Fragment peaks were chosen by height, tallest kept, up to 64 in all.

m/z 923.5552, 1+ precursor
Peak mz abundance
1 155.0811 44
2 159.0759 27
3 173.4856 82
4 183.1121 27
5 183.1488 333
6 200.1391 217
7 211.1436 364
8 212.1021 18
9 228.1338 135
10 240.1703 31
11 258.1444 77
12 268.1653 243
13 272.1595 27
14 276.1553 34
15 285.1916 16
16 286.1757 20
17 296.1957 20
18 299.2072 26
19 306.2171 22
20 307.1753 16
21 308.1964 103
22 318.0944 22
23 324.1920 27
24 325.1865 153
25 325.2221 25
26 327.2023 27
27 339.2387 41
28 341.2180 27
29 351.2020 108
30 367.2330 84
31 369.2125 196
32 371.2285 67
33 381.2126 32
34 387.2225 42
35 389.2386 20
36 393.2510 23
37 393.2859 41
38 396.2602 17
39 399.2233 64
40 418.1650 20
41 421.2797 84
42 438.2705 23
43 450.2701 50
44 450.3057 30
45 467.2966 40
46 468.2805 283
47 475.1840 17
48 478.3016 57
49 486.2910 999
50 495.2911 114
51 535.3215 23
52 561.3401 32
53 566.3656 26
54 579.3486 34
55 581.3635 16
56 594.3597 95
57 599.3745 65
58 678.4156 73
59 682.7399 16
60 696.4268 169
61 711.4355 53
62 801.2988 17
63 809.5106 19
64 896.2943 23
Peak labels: y3 = 276.1553 | y4 = 389.2386 | y5 = 486.2910 | y6 = 599.3745 | y7 = 696.4268 | y8 = 809.5106 | b2 = 228.1338 | b3 = 325.1865 | b4 = 438.2705 | b5 = 535.3215 | y3-H2O = 258.1444 | y4-H2O = 371.2285 | y5-H2O = 468.2805 | y6-H2O = 581.3635 | y7-H2O = 678.4156 | a2 = 200.1391 | internal-GT = 159.0759 | internal-IP-CO = 183.1488 | internal-IP = 211.1436 | internal-PLG = 268.1653 | internal-LGT = 272.1595 | internal-PLP = 308.1964 | internal-PLGT = 369.2125 | internal-IPLP = 421.2797 | internal-PLPLG = 478.3016 | internal-PLPLGT = 579.3486
Top candidate: NIPLPLGTV, probability 98%
Monoisotopic mass: 922.5488 Da | Precursor error: -0.9 ppm | Matched intensity: 73% | Bond coverage: 6 of 8 | Stretches of unproven order: G7-V9

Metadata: Source species: Homo sapiens. The peptides were analyzed without enzymatic digestion. MS instrument: Orbitrap Fusion.